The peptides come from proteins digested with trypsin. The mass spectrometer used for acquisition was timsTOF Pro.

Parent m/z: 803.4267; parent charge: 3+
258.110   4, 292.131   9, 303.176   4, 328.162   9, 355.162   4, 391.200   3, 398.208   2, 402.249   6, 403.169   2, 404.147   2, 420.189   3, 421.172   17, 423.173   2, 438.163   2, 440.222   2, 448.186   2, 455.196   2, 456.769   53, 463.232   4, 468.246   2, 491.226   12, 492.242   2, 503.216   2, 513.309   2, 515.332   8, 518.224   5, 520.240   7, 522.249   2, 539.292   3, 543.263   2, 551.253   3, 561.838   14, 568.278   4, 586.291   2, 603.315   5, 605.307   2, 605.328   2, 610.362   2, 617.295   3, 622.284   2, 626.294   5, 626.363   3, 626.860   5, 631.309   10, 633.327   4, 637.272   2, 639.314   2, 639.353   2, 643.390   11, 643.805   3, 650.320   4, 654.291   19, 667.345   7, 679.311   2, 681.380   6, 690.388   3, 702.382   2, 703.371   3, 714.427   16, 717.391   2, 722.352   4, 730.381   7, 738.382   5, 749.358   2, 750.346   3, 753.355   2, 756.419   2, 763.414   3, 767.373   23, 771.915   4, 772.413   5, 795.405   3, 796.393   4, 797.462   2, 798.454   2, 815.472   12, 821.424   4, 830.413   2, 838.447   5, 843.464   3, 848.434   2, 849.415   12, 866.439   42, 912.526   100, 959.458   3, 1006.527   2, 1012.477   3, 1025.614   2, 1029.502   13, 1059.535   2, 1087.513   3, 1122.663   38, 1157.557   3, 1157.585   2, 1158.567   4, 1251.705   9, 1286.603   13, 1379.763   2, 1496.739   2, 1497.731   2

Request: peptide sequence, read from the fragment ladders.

The precursor sits at m/z 803.4267 with charge 3+, so the neutral mass is 2407.258 Da.

From the C-terminus, the y series, with water plus one proton (19.018) as its origin:
y2 303.176: +284.158 = a gap that fits Q + R (order open)
y3 402.249: +99.073 = V
y4 515.332: +113.083 = L/I
y5 643.390: +128.058 = Q
y6 714.427: +71.037 = A
y7 815.472: +101.045 = T
y8 912.526: +97.054 = P
y9 1025.614: +113.088 = L/I
y10 1122.663: +97.049 = P
y11 1251.705: +129.042 = E
y12 1379.763: +128.058 = Q
End of the y ladder to MH+: 1028.50 = a gap (residues unknown)

b series read N-terminus first; origin at a proton (1.007):
b(n) 328.162: +327.155 = a gap (residues unknown)
b(n) 491.226: +163.064 = Y
b(n) 654.291: +163.065 = Y
b(n) 767.373: +113.082 = L/I
b(n) 866.439: +99.066 = V
b(n) 1029.502: +163.063 = Y
b(n) 1157.557: +128.055 = Q
b(n) 1286.603: +129.046 = E
b(n) 1496.739: +210.136 = a gap that fits L/I + P (order open)

Sequence with mass gaps: {327.155}YYLVYQEPLPTAQLV{284.158}. I and L are not distinguished.

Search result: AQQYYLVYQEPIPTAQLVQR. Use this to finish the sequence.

AQQ weighs 327.154, for the gap of 327.155.
QR weighs 284.160, for the gap of 284.158.
The whole peptide comes to 2407.254 Da, against 2407.258 measured.

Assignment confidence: 0.99
Peak annotations:
303.18: y2 +QR
402.25: y3 +V
515.33: y4 +L
643.39: y5 +Q
714.43: y6 +A
815.47: y7 +T
912.53: y8 +P
456.77: y8(2+)
1025.61: y9 +I
513.31: y9(2+)
1122.66: y10 +P
561.84: y10(2+)
1251.71: y11 +E
626.36: y11(2+)
1379.76: y12 +Q
690.39: y12(2+)
771.92: y13(2+) +Y
328.16: b3 +AQQ
491.23: b4 +Y
654.29: b5 +Y
767.37: b6 +L
866.44: b7 +V
1029.50: b8 +Y
1157.56: b9 +Q
1286.60: b10 +E
1496.74: b12 +PI
797.46: y7-H2O
798.45: y7-NH3
681.38: y12-H2O(2+)
763.41: y13-NH3(2+)
637.27: b5-NH3
749.36: b6-H2O
750.35: b6-NH3
848.43: b7-H2O
849.42: b7-NH3
1012.48: b8-NH3
463.23: a4
626.29: a5
838.45: a7
258.11: int. QE
292.13: int. QY
355.16: int. QEP
391.20: int. VYQ
420.19: int. QQY
421.17: int. YQE
440.22: int. YYL
455.20: int. QYY
468.25: int. QEPI
518.22: int. YQEP
520.24: int. VYQE
568.28: int. QYYL
772.41: y13(2+) isotope
1158.57: b9 isotope
1497.73: b12 isotope